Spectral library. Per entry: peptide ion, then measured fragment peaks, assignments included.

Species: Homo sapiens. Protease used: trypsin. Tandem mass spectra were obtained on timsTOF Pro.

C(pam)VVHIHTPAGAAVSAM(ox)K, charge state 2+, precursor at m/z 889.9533
(858.458, 1000)
(857.957, 400) "parent-CH4SO²⁺"
(623.333, 372) "b5"
(510.250, 332) "b4"
(918.481, 243) "y10"
(760.390, 226) "b6"
(861.446, 202) "b7"
(1157.584, 194) "b11"
(294.153, 171) "y2"
(760.409, 168)
(882.438, 164)
(882.407, 140)
(704.363, 136)
(841.342, 132)
(753.396, 126) "y15²⁺"
(655.784, 124)
(854.468, 120) "y10-CH4SO"
(365.190, 119) "y3"
(843.457, 114)
(785.365, 112)
(672.869, 108)
(842.396, 108)
(722.367, 98)
(624.344, 95)
(832.853, 95)
(482.254, 94) "a4"
(200.068, 91)
(234.144, 90)
(559.353, 90)
(900.462, 90) "y10-H2O"
(817.409, 89)
(832.395, 88)
(373.232, 83)
(378.217, 83)
(707.869, 82) "b14²⁺"
(696.286, 81)
(891.940, 81)
(452.209, 80) "y4"
(734.883, 80)
(822.421, 79)
(389.224, 78)
(1019.518, 78) "y11"
(595.342, 77) "a5"
(881.451, 77) "parent-NH3²⁺"
(666.827, 74)
(615.832, 72)
(883.085, 72)
(1252.682, 72)
(1156.582, 71) "y12"
(1416.733, 71)
(622.325, 71) "y6"
(819.363, 71)
(893.472, 70)
(918.442, 70)
(699.363, 69)
(774.846, 67)
(555.253, 65)
(919.500, 63)
(693.353, 62) "y7"
(845.347, 62)
(1021.511, 62)
(292.150, 61)
(783.916, 61)
(1210.614, 61) "b12-H2O"
Confidence: high

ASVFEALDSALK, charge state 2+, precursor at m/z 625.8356
(717.416, 1000) "y7"
(846.458, 964) "y8"
(993.525, 942) "y9"
(703.353, 689)
(646.379, 410) "y6"
(816.436, 362)
(632.318, 301)
(533.292, 288) "y5"
(887.477, 204)
(418.268, 183) "y4"
(432.236, 181)
(503.272, 161)
(828.445, 150) "y8-H2O"
(988.523, 132)
(345.162, 130)
(240.135, 106) "b3-H2O"
(419.179, 97)
(348.161, 86)
(497.268, 83) "y9²⁺"
(515.286, 74) "y5-H2O"
(1093.606, 74)
(569.258, 73)
(249.124, 68)
(570.277, 65)
(1092.588, 65) "y10"
(589.285, 62)
(618.306, 58)
(587.287, 57) "b6-H2O"
(458.225, 54)
(560.269, 53)
(912.519, 53)
(790.367, 52)
(387.190, 50) "ALDS internal"
(829.462, 47)
(750.436, 46)
(678.359, 45)
(883.563, 45)
(371.176, 43)
(487.728, 42)
(247.147, 42) "VF internal"
(331.234, 42) "y3"
(787.318, 42)
(478.725, 42)
(277.115, 41)
(476.205, 41)
(393.670, 38)
(488.199, 38)
(369.174, 37)
(440.216, 37)
(637.349, 37)
(498.220, 35)
(230.097, 35)
(446.201, 35)
(485.263, 35)
(506.218, 35)
(979.546, 35)
(278.099, 34)
(448.209, 34)
(489.237, 33)
(596.303, 32)
(437.201, 32)
(700.352, 32)
(256.096, 32)
(815.418, 32)
Confidence: high

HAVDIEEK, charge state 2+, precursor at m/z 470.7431
(423.200, 1000) "b4"
(387.186, 583) "y3-H2O"
(732.377, 569) "y6"
(665.333, 451) "b6"
(803.418, 432) "y7"
(508.292, 415) "a5"
(258.148, 378) "y2-H2O"
(518.283, 369) "y4"
(536.282, 292) "b5"
(290.162, 265) "b3-H2O"
(405.198, 254) "y3"
(286.143, 227)
(308.174, 185) "b3"
(733.391, 178)
(369.180, 159)
(277.162, 153)
(460.242, 145)
(358.161, 145) "DIE internal"
(552.243, 141)
(634.310, 138)
(415.182, 132)
(633.310, 127) "y5"
(209.103, 119) "b2"
(309.173, 119)
(315.147, 108)
(276.158, 104) "y2"
(666.320, 104)
(269.116, 100)
(447.741, 100)
(534.230, 96)
(637.343, 94)
(267.107, 93)
(399.229, 92)
(326.208, 85)
(167.610, 82)
(371.232, 80)
(766.371, 76)
(291.161, 75)
(509.741, 70)
(276.150, 69)
(413.212, 69)
(566.260, 69)
(370.167, 67)
(456.260, 67)
(243.138, 66)
(401.233, 65)
(270.640, 64)
(637.327, 64) "a6"
(748.368, 63)
(620.309, 61)
(425.176, 60)
(437.220, 60)
(372.182, 59)
(398.176, 59)
(355.198, 58)
(388.168, 57) "y3-NH3"
(647.310, 57) "b6-H2O"
(786.409, 57)
(289.148, 54)
(372.161, 54)
(321.146, 53)
(482.259, 53)
(414.243, 52)
(439.241, 51)
Confidence: high